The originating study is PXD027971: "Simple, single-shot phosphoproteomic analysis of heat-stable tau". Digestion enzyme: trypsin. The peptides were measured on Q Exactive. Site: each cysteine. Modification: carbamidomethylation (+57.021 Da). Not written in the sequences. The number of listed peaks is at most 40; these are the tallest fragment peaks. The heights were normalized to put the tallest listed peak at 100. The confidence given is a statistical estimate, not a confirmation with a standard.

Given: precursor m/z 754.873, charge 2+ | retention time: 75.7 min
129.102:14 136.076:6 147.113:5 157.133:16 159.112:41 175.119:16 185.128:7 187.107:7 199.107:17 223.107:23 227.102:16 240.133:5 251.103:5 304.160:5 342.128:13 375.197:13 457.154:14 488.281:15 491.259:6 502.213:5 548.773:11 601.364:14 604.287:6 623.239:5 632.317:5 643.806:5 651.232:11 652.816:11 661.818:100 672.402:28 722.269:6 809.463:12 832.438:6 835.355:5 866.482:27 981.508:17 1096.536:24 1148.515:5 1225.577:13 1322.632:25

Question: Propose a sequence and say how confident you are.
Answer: SVPEDDGHALLAER - confident, 99%

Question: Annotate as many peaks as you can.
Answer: 661.82 = y12^2; 159.11 = a2; 672.40 = y6; 866.48 = y8; 1322.63 = y12; 1096.54 = y10; 199.11 = PE-CO internal; 981.51 = y9; 227.10 = PE internal; 157.13 = AL-CO internal; 175.12 = y1; 488.28 = y4; 601.36 = y5; 457.15 = PEDD internal; 1225.58 = y11; 342.13 = PED internal; 375.20 = y3; 809.46 = y7; 548.77 = y10^2; 652.82 = y12-H2O^2; 651.23 = PEDDGH internal; 187.11 = b2; 185.13 = AL internal; 604.29 = y11-H2O^2; 491.26 = y9^2; 304.16 = y2